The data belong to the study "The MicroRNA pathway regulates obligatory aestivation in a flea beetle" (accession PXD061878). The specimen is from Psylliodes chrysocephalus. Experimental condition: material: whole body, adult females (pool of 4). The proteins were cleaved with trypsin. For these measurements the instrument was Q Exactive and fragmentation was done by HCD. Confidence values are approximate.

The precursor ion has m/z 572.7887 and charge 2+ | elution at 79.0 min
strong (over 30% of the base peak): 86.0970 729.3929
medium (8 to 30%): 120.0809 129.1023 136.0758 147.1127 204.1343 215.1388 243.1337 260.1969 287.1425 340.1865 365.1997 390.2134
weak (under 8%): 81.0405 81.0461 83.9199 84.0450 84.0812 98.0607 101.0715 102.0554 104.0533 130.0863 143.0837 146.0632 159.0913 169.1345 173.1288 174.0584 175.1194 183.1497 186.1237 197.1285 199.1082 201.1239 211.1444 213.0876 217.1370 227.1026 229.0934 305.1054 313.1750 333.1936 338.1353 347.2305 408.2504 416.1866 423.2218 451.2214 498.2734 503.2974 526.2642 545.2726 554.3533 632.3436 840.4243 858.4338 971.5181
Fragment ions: y1 = 147.11 | y2 = 204.13 | y3 = 390.21 | y4 = 503.30 | y5 = 632.34 | y6 = 729.39 | y6 2+ = 365.20 | y7 = 858.43 | y8 = 971.52 | b1 = 174.06 | b2 = 287.14 | b3 = 416.19 | y1-H2O = 129.10 | y1-NH3 = 130.09 | y2-H2O = 186.12 | y7-H2O = 840.42 | a1 = 146.06 | int. EP-CO = 199.11 | int. IE-CO = 215.14 | int. EP = 227.10 | int. IE = 243.13 | int. IEP = 340.19 | int. PELW = 526.26 | imm. E-H2O = 84.05 | imm. K-NH3 = 84.08 | imm. L/I = 86.10 | imm. E = 102.06 | imm. M = 104.05 | imm. W = 159.09
Candidate sequences:
- [Acetyl]-MIEPELWGK (prob. 99%)
Modified residues: acetylation on the N-terminus
Precursor mass error: -0.5 ppm
Explained intensity: 82%
Backbone bonds with an ion: 8 of 8
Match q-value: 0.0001
Order not shown by the fragments: none